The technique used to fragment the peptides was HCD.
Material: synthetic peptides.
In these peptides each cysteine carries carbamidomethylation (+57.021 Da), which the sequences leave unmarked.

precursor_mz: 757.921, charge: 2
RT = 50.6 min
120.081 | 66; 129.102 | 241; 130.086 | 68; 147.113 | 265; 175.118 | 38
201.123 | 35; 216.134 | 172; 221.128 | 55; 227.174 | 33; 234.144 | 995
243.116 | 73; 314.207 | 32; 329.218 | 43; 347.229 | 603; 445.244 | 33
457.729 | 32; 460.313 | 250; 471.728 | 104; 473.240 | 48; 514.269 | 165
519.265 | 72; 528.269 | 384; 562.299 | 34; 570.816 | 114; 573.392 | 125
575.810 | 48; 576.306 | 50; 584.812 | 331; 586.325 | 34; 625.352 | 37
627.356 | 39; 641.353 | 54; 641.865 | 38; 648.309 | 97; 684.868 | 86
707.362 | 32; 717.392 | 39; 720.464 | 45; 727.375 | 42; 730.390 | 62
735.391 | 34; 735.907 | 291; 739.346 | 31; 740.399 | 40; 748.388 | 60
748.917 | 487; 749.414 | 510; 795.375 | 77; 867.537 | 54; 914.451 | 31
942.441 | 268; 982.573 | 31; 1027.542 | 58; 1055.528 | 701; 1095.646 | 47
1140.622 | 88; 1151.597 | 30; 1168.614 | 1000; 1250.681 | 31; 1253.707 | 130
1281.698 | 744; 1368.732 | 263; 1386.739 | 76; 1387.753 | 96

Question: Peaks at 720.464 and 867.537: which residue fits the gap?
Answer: The distance between the peaks is 147.073, which fits the residue mass of phenylalanine (F), 147.068.

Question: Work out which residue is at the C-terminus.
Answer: K = lysine.

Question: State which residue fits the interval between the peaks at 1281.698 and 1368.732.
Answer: The distance between the peaks is 87.034, which fits the residue mass of serine (S), 87.032.

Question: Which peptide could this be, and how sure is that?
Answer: TFQRDFFLLLSK, 0.99

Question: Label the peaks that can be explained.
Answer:
mz,ion
147.113,y1
234.144,y2
347.229,y3
460.313,y4
573.392,y5
720.464,y6
867.537,y7
648.309,b5
795.375,b6
942.441,b7
471.728,b7++
1055.528,b8
528.269,b8++
1168.614,b9
584.812,b9++
1281.698,b10
641.353,b10++
1368.732,b11
684.868,b11++
129.102,y1-H2O
130.086,y1-NH3
216.134,y2-H2O
329.218,y3-H2O
625.352,y10-NH3++
519.265,b8-H2O++
1151.597,b9-NH3
575.810,b9-H2O++
221.128,a2
914.451,a7
1027.542,a8
1140.622,a9
1253.707,a10
748.917,precursor-H2O++
749.414,precursor-NH3++
201.123,int LS
227.174,int LL
314.207,int LLS
120.081,Imm-F

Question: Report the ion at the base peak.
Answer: The signal at m/z 1168.614 corresponds to b9, namely the first 9 residues (TFQRDFFLL), charge 1+.

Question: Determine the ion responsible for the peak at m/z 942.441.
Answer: The ion b7 gives the peak at m/z 942.441; it corresponds to the first 7 residues (TFQRDFF), charge 1+.